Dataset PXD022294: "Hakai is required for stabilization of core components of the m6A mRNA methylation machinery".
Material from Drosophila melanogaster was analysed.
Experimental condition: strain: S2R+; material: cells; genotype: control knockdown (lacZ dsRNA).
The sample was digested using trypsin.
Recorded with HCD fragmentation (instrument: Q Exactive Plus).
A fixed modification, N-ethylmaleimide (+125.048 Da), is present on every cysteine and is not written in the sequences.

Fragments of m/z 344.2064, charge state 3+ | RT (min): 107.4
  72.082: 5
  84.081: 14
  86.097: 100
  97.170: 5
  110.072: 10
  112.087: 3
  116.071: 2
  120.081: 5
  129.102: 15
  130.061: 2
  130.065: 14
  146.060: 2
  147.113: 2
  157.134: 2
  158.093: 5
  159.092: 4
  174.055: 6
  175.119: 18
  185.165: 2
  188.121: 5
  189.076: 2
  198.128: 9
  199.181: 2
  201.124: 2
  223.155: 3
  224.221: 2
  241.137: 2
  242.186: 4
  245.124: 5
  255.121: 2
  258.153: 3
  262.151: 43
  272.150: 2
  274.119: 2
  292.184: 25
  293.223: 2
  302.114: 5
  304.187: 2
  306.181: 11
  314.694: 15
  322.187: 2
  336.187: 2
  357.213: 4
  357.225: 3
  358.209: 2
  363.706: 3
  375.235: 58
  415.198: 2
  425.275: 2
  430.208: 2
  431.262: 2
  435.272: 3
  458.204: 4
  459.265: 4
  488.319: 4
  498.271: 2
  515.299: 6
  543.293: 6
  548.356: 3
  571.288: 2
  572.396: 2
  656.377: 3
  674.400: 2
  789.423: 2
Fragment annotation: 84.081 -> imm(K-NH3), 86.097 -> imm(L/I), 112.087 -> imm(R-NH3), 158.093 -> y1-NH3, 159.092 -> imm(W), 175.119 -> y1, 188.121 -> y3^2, 201.124 -> int. IS, 242.186 -> b2, 245.124 -> y2-NH3, 262.151 -> y2, 272.150 -> b4^2, 274.119 -> int. DW-CO, 302.114 -> int. DW, 357.213 -> b3, 357.225 -> y3-H2O, 358.209 -> y3-NH3, 375.235 -> y3, 415.198 -> int. DWL, 430.208 -> int. KDW, 459.265 -> y7^2, 488.319 -> y4, 515.299 -> a4, 543.293 -> b4, 656.377 -> b5, 674.400 -> y5, 789.423 -> y6
First choice: LKDWLISR (high)
Mods: none; Molecular formula: C48H79N13O12; Calculated monoisotopic mass: 1029.5971 Da; From protein: leucine--tRNA ligase (LeuRS-m, Q9VZ82); Taxon: Drosophila melanogaster; Measured neutral mass: 1029.597 Da; Residues the ladder does not order: none